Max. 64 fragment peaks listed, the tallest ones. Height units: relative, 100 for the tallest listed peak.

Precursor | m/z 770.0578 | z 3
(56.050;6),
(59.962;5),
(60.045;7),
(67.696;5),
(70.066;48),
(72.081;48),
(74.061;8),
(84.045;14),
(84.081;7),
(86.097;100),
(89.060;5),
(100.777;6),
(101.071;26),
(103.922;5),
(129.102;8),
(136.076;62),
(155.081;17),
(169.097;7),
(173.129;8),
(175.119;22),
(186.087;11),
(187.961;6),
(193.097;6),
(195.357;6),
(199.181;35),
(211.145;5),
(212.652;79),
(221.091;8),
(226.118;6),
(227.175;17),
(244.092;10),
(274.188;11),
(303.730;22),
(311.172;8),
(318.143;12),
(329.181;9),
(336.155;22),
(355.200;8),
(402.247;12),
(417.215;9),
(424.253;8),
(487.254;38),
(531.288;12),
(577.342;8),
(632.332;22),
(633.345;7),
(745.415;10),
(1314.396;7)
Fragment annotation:
175.119 → y1
274.188 → y2
402.247 → y3
531.288 → y4
632.332 → y5
745.415 → y6
227.175 → b2
424.253 → b5-H2O
199.181 → a2
155.081 → internal PG
169.097 → internal AP
186.087 → internal QG
193.097 → internal GY-CO
221.091 → internal GY
226.118 → internal APG
244.092 → internal DQ
318.143 → internal PGY
329.181 → internal IGSA
417.215 → internal PGYV
60.045 → Imm-S
70.066 → Imm-P
72.081 → Imm-V
74.061 → Imm-T
84.045 → Imm-E-H2O
86.097 → Imm-L/I
101.071 → Imm-Q
136.076 → Imm-Y
Possible identities:
#1 LIGSAPGYVGYDQGGQLTEQVR	probable, 90%
Mods: none
Monoisotopic mass: 2307.1495 Da
Share of listed intensity explained: 67%
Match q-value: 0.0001
Source protein: ATP-binding subunit ClpA (ClpA) (FTRO_0050940, A0A3F3H046)
Species: Fructobacillus tropaeoli
Measured neutral mass: 2307.152 Da

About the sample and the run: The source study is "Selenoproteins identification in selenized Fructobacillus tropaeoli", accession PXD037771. The biological material was derived from Fructobacillus tropaeoli. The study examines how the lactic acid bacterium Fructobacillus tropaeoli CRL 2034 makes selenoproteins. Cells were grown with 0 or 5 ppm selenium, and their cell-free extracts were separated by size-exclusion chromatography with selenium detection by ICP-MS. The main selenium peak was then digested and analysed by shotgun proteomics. The sample: strain: CRL 2034; material: cell-free extract; medium: MRSf; time: 24 h growth; extract: size-exclusion chromatography selenium peak fraction, trypsin digest. Protease used: trypsin. Setup: Q Exactive HF, HCD.